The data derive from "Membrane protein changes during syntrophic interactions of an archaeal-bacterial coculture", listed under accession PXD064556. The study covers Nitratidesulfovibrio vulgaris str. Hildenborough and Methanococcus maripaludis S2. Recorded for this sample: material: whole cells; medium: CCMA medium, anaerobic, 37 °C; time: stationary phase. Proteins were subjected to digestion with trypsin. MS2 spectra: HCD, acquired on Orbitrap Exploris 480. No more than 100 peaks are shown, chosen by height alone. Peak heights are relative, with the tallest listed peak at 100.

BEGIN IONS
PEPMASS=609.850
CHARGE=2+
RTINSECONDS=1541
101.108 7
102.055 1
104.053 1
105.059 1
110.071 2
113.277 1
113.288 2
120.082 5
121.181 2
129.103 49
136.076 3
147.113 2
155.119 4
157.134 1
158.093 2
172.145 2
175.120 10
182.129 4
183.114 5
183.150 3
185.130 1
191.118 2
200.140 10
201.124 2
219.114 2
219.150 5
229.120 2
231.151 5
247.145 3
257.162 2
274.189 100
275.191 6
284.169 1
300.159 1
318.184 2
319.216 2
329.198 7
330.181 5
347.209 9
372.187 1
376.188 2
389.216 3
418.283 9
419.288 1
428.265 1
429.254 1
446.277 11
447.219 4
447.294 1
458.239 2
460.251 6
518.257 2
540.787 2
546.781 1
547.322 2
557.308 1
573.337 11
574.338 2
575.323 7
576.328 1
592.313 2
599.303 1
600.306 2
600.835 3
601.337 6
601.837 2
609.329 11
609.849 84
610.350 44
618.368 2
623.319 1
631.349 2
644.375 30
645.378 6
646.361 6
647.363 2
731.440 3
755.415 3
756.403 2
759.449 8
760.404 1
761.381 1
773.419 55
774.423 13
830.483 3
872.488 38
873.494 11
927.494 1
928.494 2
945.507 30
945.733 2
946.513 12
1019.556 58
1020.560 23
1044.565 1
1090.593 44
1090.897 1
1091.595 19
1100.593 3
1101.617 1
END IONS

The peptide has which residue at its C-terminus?
Arginine, written R.

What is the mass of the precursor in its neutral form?
The m/z less the proton mass (1.00728), all multiplied by 2, is 1217.685 Da.

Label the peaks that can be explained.
175.12	y1 +R
274.19	y2 +V
389.22	y3 +D
460.25	y4 +A
573.34	y5 +L
644.38	y6 +A
773.42	y7 +E
872.49	y8 +V
1019.56	y9 +F
1090.59	y10 +A
200.14	b2 +KA
347.21	b3 +F
446.28	b4 +V
575.32	b5 +E
646.36	b6 +A
759.45	b7 +L
830.48	b8 +A
945.51	b9 +D
158.09	y1-NH3
257.16	y2-NH3
372.19	y3-NH3
755.42	y7-H2O
182.13	b2-H2O
183.11	b2-NH3
329.20	b3-H2O
330.18	b3-NH3
428.27	b4-H2O
429.25	b4-NH3
557.31	b5-H2O
927.49	b9-H2O
101.11	a1
172.15	a2
319.22	a3
418.28	a4
547.32	a5
618.37	a6
601.34	parent-NH3 2+
609.85	parent 2+
157.13	internal AL-CO
185.13	internal AL
191.12	internal AF-CO
201.12	internal VE-CO
219.11	internal AF
219.15	internal FV-CO
229.12	internal VE
247.15	internal FV
300.16	internal VEA
318.18	internal AFV
376.19	internal FVE
102.06	imm E
120.08	imm F
275.19	y2 isotope
419.29	a4 isotope
574.34	y5 isotope
576.33	b5 isotope
601.84	parent-NH3 2+ isotope
610.35	parent 2+ isotope
645.38	y6 isotope
647.36	b6 isotope
774.42	y7 isotope
873.49	y8 isotope
928.49	b9-H2O isotope
946.51	b9 isotope
1020.56	y9 isotope
1091.60	y10 isotope

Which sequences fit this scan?
  KAFVEALADVR	almost certain

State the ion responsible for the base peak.
The peak at m/z 274.189 is y2: the last 2 residues (VR), charge 1+.